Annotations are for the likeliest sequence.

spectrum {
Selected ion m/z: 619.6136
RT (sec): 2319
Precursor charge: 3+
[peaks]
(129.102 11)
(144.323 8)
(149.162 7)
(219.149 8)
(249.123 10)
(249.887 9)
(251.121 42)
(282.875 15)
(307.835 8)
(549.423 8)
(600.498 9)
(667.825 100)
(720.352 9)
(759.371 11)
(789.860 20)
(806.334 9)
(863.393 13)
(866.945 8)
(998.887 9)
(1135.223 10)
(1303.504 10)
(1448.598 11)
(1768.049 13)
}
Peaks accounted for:
667.83 y11²⁺
789.86 y13²⁺
863.39 y14²⁺
251.12 a2
Candidates, best first: {"MFEDPETTRQMQSTR": 0.60}

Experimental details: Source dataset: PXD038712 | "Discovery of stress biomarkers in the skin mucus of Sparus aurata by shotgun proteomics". Species: Sparus aurata. Experimental condition: material: skin mucus; treatment: hypoxia. Proteolysis was carried out with trypsin. Source instrument: Q Exactive.